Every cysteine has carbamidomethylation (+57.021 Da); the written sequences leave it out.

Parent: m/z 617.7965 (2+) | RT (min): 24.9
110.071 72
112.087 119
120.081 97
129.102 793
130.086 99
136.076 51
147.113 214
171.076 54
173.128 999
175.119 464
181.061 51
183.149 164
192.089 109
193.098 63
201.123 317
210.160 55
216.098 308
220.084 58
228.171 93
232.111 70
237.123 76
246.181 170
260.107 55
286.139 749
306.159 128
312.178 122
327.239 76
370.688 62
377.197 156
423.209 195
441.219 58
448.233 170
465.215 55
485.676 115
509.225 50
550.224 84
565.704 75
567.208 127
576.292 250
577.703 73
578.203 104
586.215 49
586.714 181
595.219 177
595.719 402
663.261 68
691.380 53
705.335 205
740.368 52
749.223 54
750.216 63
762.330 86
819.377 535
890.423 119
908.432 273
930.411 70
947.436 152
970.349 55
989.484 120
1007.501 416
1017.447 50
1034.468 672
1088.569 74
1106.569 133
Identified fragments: y(1) (175.119); y(2) (306.159); y(3) (377.197); y(4) (448.233); y(5) (576.292); y(6) (705.335); y(7) (819.377); y(8) (947.436); y(9) (1034.468); b(2) (201.123); y(8)-NH3 (930.411); y(8)-H2O 2+ (465.215); y(9)-NH3 (1017.447); y(9)-NH3 2+ (509.225); a(2) (173.128); imm. R-NH3 (112.087)
ID: SISQNEQAAMR
Confidence in the match: 99%
Modified residues: none | Elemental formula: C48H83N17O19S | Theoretical neutral mass: 1233.5772 Da | Explained intensity: 39% | Bond coverage: 9 of 10 | Protein match: Cytochrome b-c1 complex subunit 8 (A0A0F7SN78) | Residues whose order the peaks leave open: S1-I2

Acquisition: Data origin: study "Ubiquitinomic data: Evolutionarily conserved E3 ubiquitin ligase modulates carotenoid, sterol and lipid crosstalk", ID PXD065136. The sample was obtained from Phaffia rhodozyma. Sample conditions: strain: CBS 6938; genotype: wild type; material: cells; time: 12 h culture; extract: K-ε-GG ubiquitin remnant peptide enrichment. Protease used: trypsin. These are HCD spectra acquired on Q Exactive HF-X.